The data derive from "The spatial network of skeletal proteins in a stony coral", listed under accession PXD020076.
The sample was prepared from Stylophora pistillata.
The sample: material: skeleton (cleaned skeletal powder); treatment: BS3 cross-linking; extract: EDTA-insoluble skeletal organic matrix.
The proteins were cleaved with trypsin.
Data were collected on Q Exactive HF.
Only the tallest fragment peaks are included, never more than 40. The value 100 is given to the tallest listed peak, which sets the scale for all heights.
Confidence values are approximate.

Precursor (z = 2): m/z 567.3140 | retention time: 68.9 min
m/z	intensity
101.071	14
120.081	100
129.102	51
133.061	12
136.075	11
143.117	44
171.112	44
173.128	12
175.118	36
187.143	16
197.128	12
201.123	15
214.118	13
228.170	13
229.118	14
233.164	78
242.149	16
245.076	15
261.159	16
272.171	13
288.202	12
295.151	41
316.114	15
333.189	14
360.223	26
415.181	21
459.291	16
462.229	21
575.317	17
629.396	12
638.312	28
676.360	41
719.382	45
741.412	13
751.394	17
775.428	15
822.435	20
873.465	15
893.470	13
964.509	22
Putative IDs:
#1 FLDEAVVKVN (fairly confident)
Elemental formula: C52H84N12O16; Theoretical neutral mass: 1132.6128 Da; Precursor mass error: +0.5 ppm; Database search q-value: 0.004; From protein: Calsyntenin-2 (CLSTN2, A0A2B4S5H8); Peptide ends: one end was not made by the enzyme; Order not shown by the fragments: F1-L2, D3-E4, A5-V6, K8-V9
What each peak is: 120.081 [immonium F], 133.061 [y(1)], 214.118 [y(2)-H2O], 233.164 [a(2)], 261.159 [b(2)], 316.114 [int DEA], 360.223 [y(3)], 415.181 [int DEAV], 459.291 [y(4)], 629.396 [y(6)], 741.412 [y(7)-NH3], 873.465 [y(8)]